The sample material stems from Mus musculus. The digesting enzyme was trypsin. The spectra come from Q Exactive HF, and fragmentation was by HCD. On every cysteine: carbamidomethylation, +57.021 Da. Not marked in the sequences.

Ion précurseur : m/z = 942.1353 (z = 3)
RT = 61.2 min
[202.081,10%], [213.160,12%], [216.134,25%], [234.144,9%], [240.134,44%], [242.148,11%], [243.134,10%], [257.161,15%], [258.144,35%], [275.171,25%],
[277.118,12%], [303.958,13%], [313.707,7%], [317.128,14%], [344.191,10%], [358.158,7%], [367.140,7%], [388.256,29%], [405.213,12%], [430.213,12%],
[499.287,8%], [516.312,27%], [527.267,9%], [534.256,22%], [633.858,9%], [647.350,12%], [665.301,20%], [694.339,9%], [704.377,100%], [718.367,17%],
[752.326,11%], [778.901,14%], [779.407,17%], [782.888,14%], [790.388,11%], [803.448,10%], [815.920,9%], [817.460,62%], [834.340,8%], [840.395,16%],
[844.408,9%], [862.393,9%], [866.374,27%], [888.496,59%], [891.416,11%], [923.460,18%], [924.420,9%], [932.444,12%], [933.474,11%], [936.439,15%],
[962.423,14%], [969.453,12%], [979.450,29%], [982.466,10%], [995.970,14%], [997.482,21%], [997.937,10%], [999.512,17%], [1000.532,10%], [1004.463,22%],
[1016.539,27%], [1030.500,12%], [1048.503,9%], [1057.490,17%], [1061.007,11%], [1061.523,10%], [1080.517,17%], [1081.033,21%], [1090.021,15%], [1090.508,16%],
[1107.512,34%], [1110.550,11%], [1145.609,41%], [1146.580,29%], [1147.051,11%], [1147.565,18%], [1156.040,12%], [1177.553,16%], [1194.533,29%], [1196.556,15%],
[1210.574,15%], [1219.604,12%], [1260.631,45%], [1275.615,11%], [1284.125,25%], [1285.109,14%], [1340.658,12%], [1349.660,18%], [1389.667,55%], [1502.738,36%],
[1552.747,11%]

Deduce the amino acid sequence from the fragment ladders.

Precursor at m/z 942.1353 and 3+, hence neutral mass 2823.384 Da.

y series, read from the C-terminus, starting from water plus a proton (19.018):
y2 275.171: +256.153 = a gap that could be K + Q
y3 388.256: +113.085 = L/I
y4 516.312: +128.056 = Q
y5 647.350: +131.038 = M
y6 704.377: +57.027 = G
y7 817.460: +113.083 = L/I
y8 888.496: +71.036 = A
y9 1016.539: +128.043 = Q
y? 1389.667: +373.128 = unidentified residues
y? 1502.738: +113.071 = L/I
Last y ion to MH+: 1321.65 = unidentified residues

With a proton (1.007) as the starting point, the b ladder from the N-terminus reads:
b2 258.144: +257.137 = a gap that could be E + K, or R + T
b3 405.213: +147.069 = F
b4 534.256: +129.043 = E
b5 665.301: +131.045 = M
b6 752.326: +87.025 = S
b7 866.374: +114.048 = N
b8 979.450: +113.076 = L/I
b9 1107.512: +128.062 = Q
b10 1194.533: +87.021 = S

Given the precursor mass, the b ion at 1194.533 and the y ion at 1502.738 break bonds that are 128.13 apart: K

So far the sequence reads <257.137>FEMSNLQSKL<373.128>QALGMQL<256.153>, with masses in place of the unread parts. L = Leu or Ile.

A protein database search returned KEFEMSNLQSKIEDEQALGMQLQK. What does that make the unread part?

KE accounts for the 257.137 gap (calc. 257.138).
EDE accounts for the 373.128 gap (calc. 373.112).
QK accounts for the 256.153 gap (calc. 256.154).
Calculated mass 2823.378 Da; observed 2823.384 Da.

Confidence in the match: 99%
Peak identities: 275.171 is y2; 388.256 is y3; 516.312 is y4; 647.350 is y5; 704.377 is y6; 817.460 is y7; 888.496 is y8; 1016.539 is y9; 1145.609 is y10; 1260.631 is y11; 1389.667 is y12; 1502.738 is y13; 815.920 is y14++; 923.460 is y16++; 1210.574 is y21++; 1284.125 is y22++; 258.144 is b2; 405.213 is b3; 534.256 is b4; 665.301 is b5; 752.326 is b6; 866.374 is b7; 979.450 is b8; 1107.512 is b9; 1194.533 is b10; 718.367 is b12++; 782.888 is b13++; 840.395 is b14++; 1004.463 is b17++; 1061.007 is b18++; 1275.615 is b22++; 257.161 is y2-H2O; 499.287 is y4-NH3; 999.512 is y9-NH3; 240.134 is b2-H2O; 962.423 is b8-NH3; 995.970 is b17-NH3++; 1080.517 is b19-H2O++; 202.081 is internal-SN; 216.134 is internal-SK; 242.148 is internal-LQ; 243.134 is internal-IE; 277.118 is internal-EF; 317.128 is internal-GMQ; 344.191 is internal-QSK; 358.158 is internal-IED; 430.213 is internal-LGMQ